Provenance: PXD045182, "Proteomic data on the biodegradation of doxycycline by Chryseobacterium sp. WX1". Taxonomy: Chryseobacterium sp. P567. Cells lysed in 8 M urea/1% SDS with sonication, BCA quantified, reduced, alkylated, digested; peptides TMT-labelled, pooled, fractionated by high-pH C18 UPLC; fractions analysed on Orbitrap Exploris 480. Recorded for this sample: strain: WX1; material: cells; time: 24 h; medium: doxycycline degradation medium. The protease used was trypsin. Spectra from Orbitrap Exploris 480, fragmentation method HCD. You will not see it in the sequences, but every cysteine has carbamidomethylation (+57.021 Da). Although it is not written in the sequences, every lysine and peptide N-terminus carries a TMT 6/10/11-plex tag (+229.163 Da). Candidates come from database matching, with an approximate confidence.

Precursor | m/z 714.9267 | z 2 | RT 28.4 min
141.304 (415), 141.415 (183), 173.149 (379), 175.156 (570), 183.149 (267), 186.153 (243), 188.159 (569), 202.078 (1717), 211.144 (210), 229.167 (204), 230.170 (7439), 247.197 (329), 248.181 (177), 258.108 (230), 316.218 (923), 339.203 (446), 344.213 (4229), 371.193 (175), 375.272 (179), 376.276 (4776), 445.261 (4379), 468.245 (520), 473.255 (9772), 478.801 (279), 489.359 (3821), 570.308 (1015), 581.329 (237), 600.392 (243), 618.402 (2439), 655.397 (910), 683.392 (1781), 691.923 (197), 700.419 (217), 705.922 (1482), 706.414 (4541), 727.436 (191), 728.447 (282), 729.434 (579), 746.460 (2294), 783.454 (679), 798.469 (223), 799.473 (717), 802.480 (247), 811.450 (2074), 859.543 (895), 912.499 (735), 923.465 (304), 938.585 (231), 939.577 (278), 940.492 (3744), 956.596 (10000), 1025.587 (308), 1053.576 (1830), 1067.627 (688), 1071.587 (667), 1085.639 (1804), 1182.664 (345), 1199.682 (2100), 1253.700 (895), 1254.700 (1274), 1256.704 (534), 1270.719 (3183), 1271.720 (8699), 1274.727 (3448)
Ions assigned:
183.149 int. PL-CO
211.144 int. PL
230.170 intact tag
258.108 int. QE
316.218 a1
339.203 int. PLQ
344.213 b1
371.193 int. LQE
376.276 y1
445.261 a2
468.245 int. EPLQ
473.255 b2
478.801 y6^2
489.359 y2
570.308 b3
581.329 int. PLQEL
600.392 y3-H2O
618.402 y3
655.397 a4
683.392 b4
705.922 precursor-H2O^2
706.414 precursor-NH3^2
728.447 y4-H2O
729.434 y4-NH3
746.460 y4
783.454 a5
811.450 b5
859.543 y5
912.499 a6
923.465 b6-NH3
938.585 y6-H2O
939.577 y6-NH3
940.492 b6
956.596 y6
1025.587 a7
1053.576 b7
1067.627 y7-H2O
1085.639 y7
Ranked matches: {"NEPLQELK": "almost certain, 99%"}
Modified residues: only the fixed ones; Elemental formula: C58[13C]8H111N13[15N]2O19; Calculated mass: 1427.8390 Da; Error: -0.1 ppm; Share of listed intensity explained: 73%; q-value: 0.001; Observed mass: 1427.839 Da; Order taken from the database: none